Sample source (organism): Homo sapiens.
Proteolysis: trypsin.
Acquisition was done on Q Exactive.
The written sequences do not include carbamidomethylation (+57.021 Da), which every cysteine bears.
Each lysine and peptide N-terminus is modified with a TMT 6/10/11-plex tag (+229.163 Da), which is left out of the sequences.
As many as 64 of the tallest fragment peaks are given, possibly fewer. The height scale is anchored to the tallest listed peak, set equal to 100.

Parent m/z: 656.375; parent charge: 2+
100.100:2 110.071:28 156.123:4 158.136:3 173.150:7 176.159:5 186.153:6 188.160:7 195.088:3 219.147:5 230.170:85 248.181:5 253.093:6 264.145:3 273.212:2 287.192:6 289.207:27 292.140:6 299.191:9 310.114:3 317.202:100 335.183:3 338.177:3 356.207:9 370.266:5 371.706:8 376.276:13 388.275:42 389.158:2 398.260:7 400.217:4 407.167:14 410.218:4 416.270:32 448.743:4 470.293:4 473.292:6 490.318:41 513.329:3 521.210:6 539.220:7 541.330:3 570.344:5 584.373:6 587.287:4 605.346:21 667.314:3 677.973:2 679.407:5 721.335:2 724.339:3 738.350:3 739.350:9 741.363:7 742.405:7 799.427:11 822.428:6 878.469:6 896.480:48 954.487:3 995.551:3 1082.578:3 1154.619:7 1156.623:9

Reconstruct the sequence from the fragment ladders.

Converting the precursor at m/z 656.375 (2+) to neutral mass gives 1310.735 Da.

Reading from the C-terminal end, the y series starts at water plus a proton (19.018):
y1 376.276: +357.258 = K(+229.16)
y2 490.318: +114.042 = N
y3 605.346: +115.028 = D
y4 742.405: +137.059 = H
y5 799.427: +57.022 = G
y6 896.480: +97.053 = P
y7 995.551: +99.071 = V
How far from the last y ion to MH+? 316.19 = S with the terminal +229.16

b series | from N-terminus | start H+ (1.007):
b1 317.202: +316.195 = S with the terminal +229.16
b2 416.270: +99.068 = V
b4 570.344: +154.074 = a gap (could be G + P, in either order)
b6 822.428: +252.084 = a gap (could be D + H, in either order)
Gap from the last b ion to MH+ - H2O: 471.30 = a gap (could be K(+229.16) + N, in either order)

Result: SVPGHDNK, 1310.735 Da (calculated).

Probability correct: 99%
Peak assignments: 376.276: y1 +K, 490.318: y2 +N, 605.346: y3 +D, 742.405: y4 +H, 371.706: y4(2+), 799.427: y5 +G, 400.217: y5(2+), 896.480: y6 +P, 448.743: y6(2+), 995.551: y7 +V, 317.202: b1 +S, 416.270: b2 +V, 570.344: b4 +PG, 822.428: b6 +HD, 473.292: y2-NH3, 878.469: y6-H2O, 398.260: b2-H2O, 289.207: a1, 388.275: a2, 195.088: internal-GH, 253.093: internal-HD, 292.140: internal-PGH, 310.114: internal-GHD, 407.167: internal-PGHD, 521.210: internal-PGHDN, 110.071: imm H, 230.170: whole tag